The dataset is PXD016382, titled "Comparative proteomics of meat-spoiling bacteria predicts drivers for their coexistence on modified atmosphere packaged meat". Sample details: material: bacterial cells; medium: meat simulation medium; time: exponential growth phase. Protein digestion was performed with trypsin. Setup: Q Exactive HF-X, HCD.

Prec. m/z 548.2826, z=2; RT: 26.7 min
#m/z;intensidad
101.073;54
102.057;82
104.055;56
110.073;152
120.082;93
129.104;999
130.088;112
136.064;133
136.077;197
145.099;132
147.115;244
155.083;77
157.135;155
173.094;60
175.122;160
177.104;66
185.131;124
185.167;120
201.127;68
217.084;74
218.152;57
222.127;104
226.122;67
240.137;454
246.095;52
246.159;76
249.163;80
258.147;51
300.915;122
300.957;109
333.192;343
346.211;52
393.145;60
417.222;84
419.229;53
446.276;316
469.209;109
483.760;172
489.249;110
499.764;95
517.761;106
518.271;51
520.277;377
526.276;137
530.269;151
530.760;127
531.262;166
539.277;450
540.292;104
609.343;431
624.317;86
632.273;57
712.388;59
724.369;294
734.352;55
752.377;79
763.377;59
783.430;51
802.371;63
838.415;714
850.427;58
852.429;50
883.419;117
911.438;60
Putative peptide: EKNDYISAR
Confidence: confident
Modifications: none
Precursor error: +13.7 ppm
Intensity explained: 43%
Backbone bonds with an ion: 8 of 8
Neutral mass: 1094.551 Da
Annotated peaks: 175.122 is y1 +R; 246.159 is y2 +A; 333.192 is y3 +S; 446.276 is y4 +I; 609.343 is y5 +Y; 724.369 is y6 +D; 838.415 is y7 +N; 483.760 is y8^2+ +K; 258.147 is b2 +EK; 763.377 is b6; 240.137 is b2-18; 469.209 is b4-18; 632.273 is b5-18; 102.057 is a1; 539.277 is precursor-18^2+; 201.127 is internal-IS; 393.145 is internal-NDY; 136.077 is imm(Y)